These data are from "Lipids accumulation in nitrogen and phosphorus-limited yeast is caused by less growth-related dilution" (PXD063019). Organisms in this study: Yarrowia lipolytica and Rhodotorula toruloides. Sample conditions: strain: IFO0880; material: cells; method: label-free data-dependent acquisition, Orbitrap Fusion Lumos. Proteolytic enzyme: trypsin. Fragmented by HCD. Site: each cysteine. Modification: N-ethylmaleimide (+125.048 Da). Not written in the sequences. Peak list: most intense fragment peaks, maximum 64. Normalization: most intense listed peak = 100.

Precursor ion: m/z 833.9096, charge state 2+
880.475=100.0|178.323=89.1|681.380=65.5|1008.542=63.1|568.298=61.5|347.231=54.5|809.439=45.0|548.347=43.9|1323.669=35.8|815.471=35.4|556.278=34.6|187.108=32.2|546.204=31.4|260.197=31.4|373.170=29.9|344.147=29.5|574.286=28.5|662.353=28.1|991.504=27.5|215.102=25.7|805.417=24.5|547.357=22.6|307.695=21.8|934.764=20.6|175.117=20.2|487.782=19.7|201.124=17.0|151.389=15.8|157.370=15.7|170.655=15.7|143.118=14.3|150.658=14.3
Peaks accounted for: y1 +R 175.117, y5 568.298, y6 +I 681.380, y7 +Q 809.439, y8 +A 880.475, y9 +Q 1008.542, y12 +SDL 1323.669, y12++ 662.353, b2 +DV 215.102, b3 +E 344.147, b5 +SD 546.204, y9-NH3 991.504, a2 187.108
Potential peptides:
- DVESDLQAQIAANHR (confidence 0.99)
Share of listed intensity explained: 51%
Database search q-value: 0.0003
Neutral mass: 1665.805 Da
Residues whose order the peaks leave open: D1-V2, S4-D5, A11-H14